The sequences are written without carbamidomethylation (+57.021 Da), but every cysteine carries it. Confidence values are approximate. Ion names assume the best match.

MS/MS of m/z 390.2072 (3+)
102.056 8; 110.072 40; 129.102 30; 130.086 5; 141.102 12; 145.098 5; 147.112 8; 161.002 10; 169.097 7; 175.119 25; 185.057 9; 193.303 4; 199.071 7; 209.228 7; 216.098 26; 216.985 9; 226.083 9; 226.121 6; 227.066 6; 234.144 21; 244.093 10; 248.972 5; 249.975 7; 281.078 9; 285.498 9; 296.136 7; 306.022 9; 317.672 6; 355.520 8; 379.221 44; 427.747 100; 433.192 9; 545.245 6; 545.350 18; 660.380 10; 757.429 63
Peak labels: 175.119 y(1), 545.350 y(4), 660.380 y(5), 757.429 y(6), 379.221 y(6) 2+, 427.747 y(7) 2+, 285.498 y(7) 3+, 244.093 b(2), 226.083 b(2)-H2O, 227.066 b(2)-NH3, 216.098 a(2), 141.102 internal AP-CO, 169.097 internal AP, 102.056 E immonium
First choice: NEAPPDNKKR, high
Elemental formula: C48H81N17O17 | Calculated monoisotopic mass: 1167.5996 Da | Precursor error: +0.1 ppm | Intensity explained: 60%

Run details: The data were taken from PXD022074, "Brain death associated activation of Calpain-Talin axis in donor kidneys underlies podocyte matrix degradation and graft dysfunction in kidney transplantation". Sample organism: Homo sapiens. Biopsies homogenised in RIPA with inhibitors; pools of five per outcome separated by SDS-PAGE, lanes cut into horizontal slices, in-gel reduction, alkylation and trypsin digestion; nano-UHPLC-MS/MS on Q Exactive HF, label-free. Sample conditions: run type: fraction series; material: kidney cortex biopsy, pooled; fraction: gel slice 08. For digestion, trypsin was used. Acquisition instrument: Q Exactive HF.